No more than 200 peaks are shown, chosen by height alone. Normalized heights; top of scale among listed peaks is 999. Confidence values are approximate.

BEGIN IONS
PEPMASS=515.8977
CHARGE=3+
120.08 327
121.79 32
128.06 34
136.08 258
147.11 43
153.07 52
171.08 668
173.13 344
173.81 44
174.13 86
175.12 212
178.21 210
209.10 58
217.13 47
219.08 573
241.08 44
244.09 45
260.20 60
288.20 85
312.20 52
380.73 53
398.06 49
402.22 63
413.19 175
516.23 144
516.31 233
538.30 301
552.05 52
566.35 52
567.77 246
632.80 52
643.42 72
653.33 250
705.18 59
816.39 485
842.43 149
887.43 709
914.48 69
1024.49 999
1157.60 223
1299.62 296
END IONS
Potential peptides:
* DMFQHAYDSYLR [99%]
Elemental formula: C69H96N18O21S
Theoretical neutral mass: 1544.6718 Da
Intensity explained: 62%
Bonds covered: 8 of 11
From protein: alpha-1,2-Mannosidase (LOC113508487, A0A7E5X3X8)
Species: Trichoplusia ni
Identified fragments: immonium F = 120.08 | immonium Y = 136.08 | y1 = 175.12 | int HA = 209.10 | a2 = 219.08 | y2 = 288.20 | int FQH = 413.19 | y4 = 538.30 | y9-H2O(2+) = 567.77 | y5 = 653.33 | y6 = 816.39 | y7 = 887.43 | y8 = 1024.49 | y10 = 1299.62

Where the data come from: Organisms in this study: Spodoptera frugiperda and Trichoplusia ni. Experimental condition: strain: High Five; material: cells; extract: tryptic peptides, high pH reversed-phase prefractionated; method: MaxQuant Andromeda peak list, HCD FTMS. Cleaved with trypsin. Where isotope peaks gave a fragment's charge, it was converted to its singly charged m/z.